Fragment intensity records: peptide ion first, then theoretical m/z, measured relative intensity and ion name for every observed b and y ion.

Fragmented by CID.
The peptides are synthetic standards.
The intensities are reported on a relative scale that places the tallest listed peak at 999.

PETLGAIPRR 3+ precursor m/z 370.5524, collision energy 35
175.119 15 (y1);
214.640 27 (y3^2+);
227.103 110 (b2);
271.182 8 (y4^2+);
306.701 3 (y5^2+);
328.150 26 (b3);
331.220 1 (y2);
335.211 75 (y6^2+);
391.753 85 (y7^2+);
428.273 64 (y3);
441.234 4 (b4);
442.277 999 (y8^2+);
468.269 8 (b9^2+);
498.256 48 (b5);
506.799 525 (y9^2+);
541.357 3 (y4);
569.293 33 (b6);
612.394 1 (y5);
669.415 4 (y6);
682.377 2 (b7);
782.500 1 (y7)

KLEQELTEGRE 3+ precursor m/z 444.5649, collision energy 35
148.060 64 (y1);
181.095 1 (y3^2+);
186.118 3 (b3^2+);
242.186 62 (b2);
245.616 76 (y4^2+);
250.147 4 (b4^2+);
296.140 437 (y5^2+);
304.162 17 (y2);
314.669 96 (b5^2+);
352.682 78 (y6^2+);
361.183 717 (y3);
371.211 426 (b6^2+);
371.229 426 (b3);
417.204 36 (y7^2+);
421.735 43 (b7^2+);
481.233 42 (y8^2+);
486.256 483 (b8^2+);
490.226 699 (y4);
499.287 95 (b4);
514.767 21 (b9^2+);
545.754 22 (y9^2+);
591.273 999 (y5);
602.296 57 (y10^2+);
628.330 619 (b5);
704.357 21 (y6);
741.414 358 (b6);
833.400 1 (y7);
842.462 73 (b7);
971.504 1 (b8)

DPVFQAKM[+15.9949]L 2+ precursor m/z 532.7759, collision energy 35
213.087 78 (b2);
279.137 210 (y2);
303.668 6 (y5^2+);
312.155 453 (b3);
377.202 12 (y6^2+);
393.711 8 (b7^2+);
407.232 181 (y3);
426.736 131 (y7^2+);
459.224 311 (b4);
467.229 430 (b8^2+);
475.262 233 (y8^2+);
478.269 330 (y4);
587.282 213 (b5);
606.328 455 (y5);
658.320 283 (b6);
753.396 999 (y6);
786.414 673 (b7);
852.465 131 (y7);
933.450 201 (b8);
949.518 2 (y8)

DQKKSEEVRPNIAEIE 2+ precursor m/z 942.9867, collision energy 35
372.188 28 (b3);
390.187 7 (y3);
461.224 15 (y4);
471.256 44 (y8^2+);
500.283 58 (b4);
574.308 21 (y5);
585.312 61 (y10^2+);
587.315 52 (b5);
599.315 15 (b10^2+);
656.336 18 (b11^2+);
688.351 13 (y6);
693.349 10 (y12^2+);
712.878 111 (b12^2+);
716.357 83 (b6);
748.397 185 (b13^2+);
757.396 119 (y13^2+);
785.404 170 (y7);
812.918 603 (b14^2+);
821.444 230 (y14^2+);
845.400 149 (b7);
869.460 999 (b15^2+);
885.473 713 (y15^2+);
944.468 9 (b8);
1040.573 256 (y9);
1100.569 292 (b9);
1169.616 181 (y10);
1197.622 14 (b10);
1298.659 134 (y11);
1311.665 30 (b11);
1385.691 517 (y12);
1424.749 42 (b12);
1495.786 45 (b13);
1513.786 232 (y13);
1624.829 25 (b14);
1641.881 16 (y14);
1737.913 1 (b15)

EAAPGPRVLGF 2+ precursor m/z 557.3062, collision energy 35
166.086 20 (y1);
201.087 19 (b2);
223.108 78 (y2);
272.124 56 (b3);
336.192 22 (y3);
340.180 1 (b7^2+);
344.711 1 (y6^2+);
369.177 1 (b4);
373.221 3 (y7^2+);
389.714 1 (b8^2+);
421.748 999 (y8^2+);
426.198 8 (b5);
435.260 6 (y4);
446.256 14 (b9^2+);
457.266 186 (y9^2+);
474.767 32 (b10^2+);
492.785 2 (y10^2+);
523.251 3 (b6);
591.361 2 (y5);
679.352 4 (b7);
688.414 34 (y6);
745.436 24 (y7);
778.421 18 (b8);
842.488 287 (y8);
891.505 44 (b9);
913.525 18 (y9);
948.526 16 (b10);
984.562 1 (y10)

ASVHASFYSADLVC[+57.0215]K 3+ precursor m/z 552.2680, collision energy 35
159.076 5 (b2);
198.106 4 (b4^2+);
258.145 5 (b3);
260.152 23 (y4^2+);
277.140 4 (b6^2+);
307.143 209 (y2);
317.665 33 (y5^2+);
350.674 32 (b7^2+);
353.184 140 (y6^2+);
395.204 30 (b4);
396.700 305 (y7^2+);
406.212 569 (y3);
432.206 410 (b8^2+);
466.241 34 (b5);
475.722 452 (b9^2+);
478.231 187 (y8^2+);
511.241 421 (b10^2+);
519.296 294 (y4);
553.273 15 (b6);
568.754 484 (b11^2+);
625.296 549 (b12^2+);
630.800 14 (y11^2+);
634.323 999 (y5);
674.830 294 (b13^2+);
699.330 49 (y12^2+);
700.341 152 (b7);
705.360 400 (y6);
754.846 313 (b14^2+);
792.380 515 (y14^2+);
792.392 515 (y7);
863.405 266 (b8);
950.437 85 (b9);
955.455 33 (y8);
1021.474 17 (b10);
1102.524 1 (y9);
1136.501 39 (b11);
1348.653 6 (b13)

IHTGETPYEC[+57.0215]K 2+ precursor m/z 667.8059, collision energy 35
251.150 400 (b2);
307.143 105 (y2);
348.655 2 (y5^2+);
352.198 105 (b3);
409.219 11 (b4);
436.186 15 (y3);
450.217 1 (b8^2+);
492.211 1 (y8^2+);
514.738 1 (b9^2+);
538.262 59 (b5);
594.753 8 (b10^2+);
599.249 6 (y4);
611.264 345 (y10^2+);
639.310 69 (b6);
696.302 152 (y5);
736.362 1 (b7);
797.350 132 (y6);
899.426 25 (b8);
926.392 36 (y7);
983.414 330 (y8);
1028.468 123 (b9);
1084.462 999 (y9);
1188.499 29 (b10)

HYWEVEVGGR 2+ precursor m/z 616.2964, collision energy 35
175.119 15 (y1);
232.140 9 (y2);
259.140 9 (y5^2+);
289.162 38 (y3);
301.130 393 (b2);
358.164 19 (b5^2+);
373.196 46 (y7^2+);
388.230 148 (y4);
466.235 40 (y8^2+);
472.219 17 (b7^2+);
487.209 116 (b3);
500.730 3 (b8^2+);
517.273 98 (y5);
529.241 25 (b9^2+);
547.767 28 (y9^2+);
715.320 59 (b5);
745.384 220 (y7);
844.362 69 (b6);
931.463 999 (y8);
943.431 59 (b7);
1000.452 7 (b8);
1057.474 19 (b9);
1094.526 205 (y9)

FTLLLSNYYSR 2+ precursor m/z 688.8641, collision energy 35
249.123 27 (b2);
262.151 63 (y2);
362.207 98 (b3);
395.180 13 (y6^2+);
425.214 165 (y3);
451.722 12 (y7^2+);
475.292 182 (b4);
508.264 17 (y8^2+);
564.806 159 (y9^2+);
588.278 564 (y4);
588.376 564 (b5);
615.330 38 (y10^2+);
675.408 73 (b6);
702.321 267 (y5);
789.353 999 (y6);
789.451 999 (b7);
902.437 699 (y7);
952.514 56 (b8);
1015.521 308 (y8);
1115.577 72 (b9);
1128.605 93 (y9);
1202.609 26 (b10);
1229.652 8 (y10)